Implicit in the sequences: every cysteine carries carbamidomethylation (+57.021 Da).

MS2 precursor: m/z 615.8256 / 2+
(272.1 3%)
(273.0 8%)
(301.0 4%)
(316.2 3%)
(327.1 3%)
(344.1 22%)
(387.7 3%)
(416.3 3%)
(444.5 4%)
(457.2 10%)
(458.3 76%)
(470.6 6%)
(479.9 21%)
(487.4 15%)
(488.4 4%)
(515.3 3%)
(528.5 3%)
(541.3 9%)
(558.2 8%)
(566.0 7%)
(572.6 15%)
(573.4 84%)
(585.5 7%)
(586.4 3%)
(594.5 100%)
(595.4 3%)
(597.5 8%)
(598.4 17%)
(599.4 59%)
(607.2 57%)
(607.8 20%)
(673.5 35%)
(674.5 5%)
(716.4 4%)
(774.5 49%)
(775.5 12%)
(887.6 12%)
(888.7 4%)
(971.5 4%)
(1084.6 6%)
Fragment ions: y3 +RIK at 416.3, y4 +A at 487.4, y6 +GE at 673.5, y7 +T at 774.5, y7++ at 387.7, y8 +L at 887.6, y8++ at 444.5, y9++ +A at 479.9, y11++ +GD at 566.0, b3 +(carb)-GGD at 273.0, b4 +A at 344.1, b5 +L at 457.2, b6 +T at 558.2, b10 at 971.5, b11 +I at 1084.6, y5-H2O at 598.4, y5-NH3 at 599.4, a4 at 316.2, a8 at 716.4, parent-H2O++ at 607.2, y4 M+1 at 488.4, y6 M+1 at 674.5, y7 M+1 at 775.5, y8 M+1 at 888.7
Peptide candidates:
1. (carb)-GGDALTGEARIK (confidence 85%)
Modifications: carbamylation on the N-terminus
Monoisotopic mass: 1229.6364 Da
Precursor error: +0.2 ppm
Backbone bonds with an ion: 9 of 11
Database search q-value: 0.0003
Protein: Thiamine-phosphate synthase (thiE, P39594)
Residues: 49-60
Taxon: Bacillus subtilis

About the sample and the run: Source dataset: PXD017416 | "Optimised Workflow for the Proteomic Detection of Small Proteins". The sample material stems from Bacillus subtilis subsp. subtilis str. 168. It compares small protein enrichment on small-pore solid phase material, alternative proteases to trypsin (Lys-C, Arg-C, chymotrypsin) and a proteogenomic search database, and applies the protocol to cells grown under 14 conditions. Recorded for this sample: strain: 168 trp+; material: cells; extract: Lys-C digest; method: LTQ Orbitrap Elite, CID. For digestion, trypsin was used. Fragmentation method: CID. Fragment tolerance: 0.5 m/z.